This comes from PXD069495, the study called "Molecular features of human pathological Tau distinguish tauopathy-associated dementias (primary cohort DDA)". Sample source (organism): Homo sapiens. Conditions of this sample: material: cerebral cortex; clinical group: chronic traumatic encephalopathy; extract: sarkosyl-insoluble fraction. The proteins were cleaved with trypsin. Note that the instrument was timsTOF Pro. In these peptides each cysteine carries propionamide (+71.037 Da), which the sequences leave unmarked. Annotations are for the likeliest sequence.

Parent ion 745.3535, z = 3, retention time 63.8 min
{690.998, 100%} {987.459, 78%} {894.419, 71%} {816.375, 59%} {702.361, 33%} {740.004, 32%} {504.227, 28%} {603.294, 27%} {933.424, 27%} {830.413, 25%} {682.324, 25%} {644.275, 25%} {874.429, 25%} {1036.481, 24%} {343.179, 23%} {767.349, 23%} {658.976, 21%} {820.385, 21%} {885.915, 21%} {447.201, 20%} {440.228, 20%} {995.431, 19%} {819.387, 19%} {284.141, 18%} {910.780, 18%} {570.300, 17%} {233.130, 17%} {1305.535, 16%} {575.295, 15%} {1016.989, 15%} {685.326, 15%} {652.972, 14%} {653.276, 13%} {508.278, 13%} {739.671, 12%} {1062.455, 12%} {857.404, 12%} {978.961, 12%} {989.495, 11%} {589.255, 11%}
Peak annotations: 987.459 (y16^2+) | 894.419 (y15^2+) | 816.375 (y13^2+) | 702.361 (b6) | 740.004 (prec-17^3+ isotope) | 504.227 (b4) | 603.294 (b5) | 933.424 (y7) | 830.413 (b7) | 682.324 (y5) | 644.275 (y10-18^2+) | 885.915 (y15-17^2+) | 447.201 (b3) | 440.228 (int(PWGV)) | 819.387 (y6) | 284.141 (int(PW)) | 233.130 (a2) | 1305.535 (y10) | 575.295 (a5) | 653.276 (y10^2+) | 508.278 (y4) | 739.671 (prec-17^3+) | 1062.455 (y8) | 857.404 (y14-17^2+) | 978.961 (y16-17^2+)
What it could be:
#1 YPWGVVQVENENHCDFVK [0.98]
Chemical formula: C101H144N26O30S; Calculated mass: 2233.0262 Da; Error: +5.6 ppm; Share of listed intensity explained: 65%; Bonds covered: 12 of 17; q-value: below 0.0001; Precursor neutral mass: 2233.039 Da; Order taken from the database: Y1-P2, E9-N10, D15-K18